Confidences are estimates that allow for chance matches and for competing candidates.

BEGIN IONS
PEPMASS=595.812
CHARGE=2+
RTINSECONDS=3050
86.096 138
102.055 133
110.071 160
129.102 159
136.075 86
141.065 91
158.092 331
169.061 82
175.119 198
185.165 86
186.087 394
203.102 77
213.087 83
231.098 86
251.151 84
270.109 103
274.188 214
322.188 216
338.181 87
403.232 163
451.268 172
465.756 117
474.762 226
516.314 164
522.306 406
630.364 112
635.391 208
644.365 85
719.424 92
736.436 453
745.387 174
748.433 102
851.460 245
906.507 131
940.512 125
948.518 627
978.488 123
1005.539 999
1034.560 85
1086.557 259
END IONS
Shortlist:
* NAGPDTIALYR	secure
PTMs: none
Formula: C52H83N15O17
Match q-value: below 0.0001
Species: Toxoplasma gondii
Order not shown by the fragments: N1-A2
Fragment annotation: 1005.54 y9; 948.52 y8; 736.44 y6; 522.31 y4; 186.09 b2; 158.09 a2; 851.46 y7; 474.76 y8++; 635.39 y5; 175.12 y1; 451.27 y3; 86.10 L/I immonium; 465.76 y8-H2O++; 270.11 int. GPD; 338.18 y2; 136.08 Y immonium; 213.09 int. PD; 169.06 b2-NH3

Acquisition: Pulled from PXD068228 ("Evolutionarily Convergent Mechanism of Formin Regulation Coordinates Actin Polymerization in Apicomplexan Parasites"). organism=Toxoplasma gondii ME49. Experimental condition: strain: ME49; extract: in-gel tryptic digest. Peptides were produced with trypsin as the protease. Which instrument? Orbitrap Eclipse.